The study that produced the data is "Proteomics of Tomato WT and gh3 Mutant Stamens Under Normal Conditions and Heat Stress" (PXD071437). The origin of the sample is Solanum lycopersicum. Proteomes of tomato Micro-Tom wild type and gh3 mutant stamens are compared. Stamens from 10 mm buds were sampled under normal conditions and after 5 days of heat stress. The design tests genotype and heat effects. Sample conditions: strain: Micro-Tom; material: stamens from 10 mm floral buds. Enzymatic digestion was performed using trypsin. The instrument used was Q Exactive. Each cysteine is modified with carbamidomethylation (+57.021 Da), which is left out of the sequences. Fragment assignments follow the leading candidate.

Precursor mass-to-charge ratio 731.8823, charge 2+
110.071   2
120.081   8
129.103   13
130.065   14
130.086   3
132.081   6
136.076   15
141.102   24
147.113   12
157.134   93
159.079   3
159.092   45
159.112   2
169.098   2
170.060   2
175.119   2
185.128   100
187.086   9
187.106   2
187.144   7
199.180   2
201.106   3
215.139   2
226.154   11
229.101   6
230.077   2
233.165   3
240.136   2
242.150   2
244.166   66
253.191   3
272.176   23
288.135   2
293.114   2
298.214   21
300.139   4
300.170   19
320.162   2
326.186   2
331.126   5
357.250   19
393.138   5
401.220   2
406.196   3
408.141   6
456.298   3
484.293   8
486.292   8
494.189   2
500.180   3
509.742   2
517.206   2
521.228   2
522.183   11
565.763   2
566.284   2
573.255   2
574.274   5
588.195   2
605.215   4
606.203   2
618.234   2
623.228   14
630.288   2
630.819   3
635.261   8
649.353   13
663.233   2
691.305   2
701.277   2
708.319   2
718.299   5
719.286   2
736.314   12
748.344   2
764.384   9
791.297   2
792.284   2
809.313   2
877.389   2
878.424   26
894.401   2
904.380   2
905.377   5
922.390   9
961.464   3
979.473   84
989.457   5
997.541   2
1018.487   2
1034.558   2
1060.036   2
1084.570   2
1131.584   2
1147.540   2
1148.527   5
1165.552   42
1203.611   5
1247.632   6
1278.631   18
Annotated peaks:
| m/z | ion |
|---|---|
| 129.10 | y1-H2O |
| 130.09 | y1-NH3 |
| 136.08 | imm(Y) |
| 147.11 | y1 |
| 157.13 | a2 |
| 159.09 | imm(W) |
| 185.13 | b2 |
| 226.15 | y2-H2O |
| 230.08 | internal ND |
| 244.17 | y2 |
| 272.18 | internal LW-CO |
| 288.14 | internal WT |
| 293.11 | internal YE |
| 298.21 | b3 |
| 300.17 | internal LW |
| 331.13 | internal TND |
| 357.25 | y3 |
| 393.14 | internal NDY |
| 401.22 | internal LWT |
| 406.20 | internal YEL |
| 408.14 | internal DYE |
| 456.30 | a4 |
| 484.29 | b4 |
| 486.29 | y4 |
| 494.19 | internal TNDY |
| 517.21 | internal WTND |
| 521.23 | internal DYEL |
| 522.18 | internal NDYE |
| 574.27 | y9-H2O 2+ |
| 630.82 | y10-H2O 2+ |
| 649.35 | y5 |
| 764.38 | y6 |
| 878.42 | y7 |
| 961.46 | y8-H2O |
| 979.47 | y8 |
| 1147.54 | y9-H2O |
| 1148.53 | y9-NH3 |
| 1165.55 | y9 |
| 1278.63 | y10 |
Peptide call: AILWTNDYELPK
How sure: 99%
Lower-ranked matches: none
Molecular formula: C69H103N15O20
Calculated mass: 1461.7504 Da
Backbone bonds with an ion: 10 of 11
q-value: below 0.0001
Protein match: Uncharacterized protein (LOC101260931, A0A3Q7G465)
Species: Solanum lycopersicum
Observed mass: 1461.750 Da
Stretches of unproven order: A1-I2